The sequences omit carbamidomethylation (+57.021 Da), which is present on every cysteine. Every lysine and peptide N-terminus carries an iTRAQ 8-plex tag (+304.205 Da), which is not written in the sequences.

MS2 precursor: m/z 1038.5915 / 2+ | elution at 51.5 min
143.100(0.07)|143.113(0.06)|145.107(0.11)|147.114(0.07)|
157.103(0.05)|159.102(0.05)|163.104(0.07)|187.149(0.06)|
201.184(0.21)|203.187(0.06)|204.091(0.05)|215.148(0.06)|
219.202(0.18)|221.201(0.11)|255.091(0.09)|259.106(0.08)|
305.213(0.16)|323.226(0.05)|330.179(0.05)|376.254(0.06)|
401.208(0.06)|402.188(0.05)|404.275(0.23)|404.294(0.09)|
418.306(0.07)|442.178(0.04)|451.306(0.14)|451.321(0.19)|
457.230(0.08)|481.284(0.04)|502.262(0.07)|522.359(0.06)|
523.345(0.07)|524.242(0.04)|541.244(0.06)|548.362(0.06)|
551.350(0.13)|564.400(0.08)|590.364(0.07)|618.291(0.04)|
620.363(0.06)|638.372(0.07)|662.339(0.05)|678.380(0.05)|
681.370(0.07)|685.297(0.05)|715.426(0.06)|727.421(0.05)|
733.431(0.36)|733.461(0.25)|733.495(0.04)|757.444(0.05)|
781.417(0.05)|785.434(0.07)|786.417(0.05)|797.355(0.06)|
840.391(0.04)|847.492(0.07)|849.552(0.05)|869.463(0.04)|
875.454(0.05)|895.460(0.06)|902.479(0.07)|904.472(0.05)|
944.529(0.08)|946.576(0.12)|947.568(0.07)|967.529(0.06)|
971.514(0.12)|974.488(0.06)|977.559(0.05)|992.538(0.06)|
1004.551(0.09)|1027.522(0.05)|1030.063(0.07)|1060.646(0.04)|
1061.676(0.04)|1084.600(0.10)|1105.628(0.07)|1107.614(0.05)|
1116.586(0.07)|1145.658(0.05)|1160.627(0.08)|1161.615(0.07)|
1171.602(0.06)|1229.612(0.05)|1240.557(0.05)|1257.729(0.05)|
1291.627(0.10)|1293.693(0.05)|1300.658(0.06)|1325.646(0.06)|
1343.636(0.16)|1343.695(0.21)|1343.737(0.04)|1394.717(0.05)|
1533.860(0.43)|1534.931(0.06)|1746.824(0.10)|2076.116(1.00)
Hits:
#1 VFSFWLSGDPNAK: almost certain
Mods: only the fixed ones; Calculated mass: 2075.1301 Da; Backbone bonds with an ion: 9 of 12; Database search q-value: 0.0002; Measured neutral mass: 2075.168 Da; Residues whose order the peaks leave open: S7-D9, P10-N11
Fragment assignments: 451.321 = y1, 522.359 = y2, 733.461 = y4, 992.538 = y7, 1105.628 = y8, 404.275 = b1, 551.350 = b2, 638.372 = b3, 785.434 = b4, 971.514 = b5, 1084.600 = b6, 1343.695 = b9, 620.363 = b3-H2O, 523.345 = a2, 1030.063 = p-NH3++, 305.213 = intact tag

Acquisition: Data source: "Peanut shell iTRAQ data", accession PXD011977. In terms of species, the sample is from Arachis hypogaea. The proteins underwent trypsin digestion. Tandem mass spectra were obtained on TripleTOF 5600.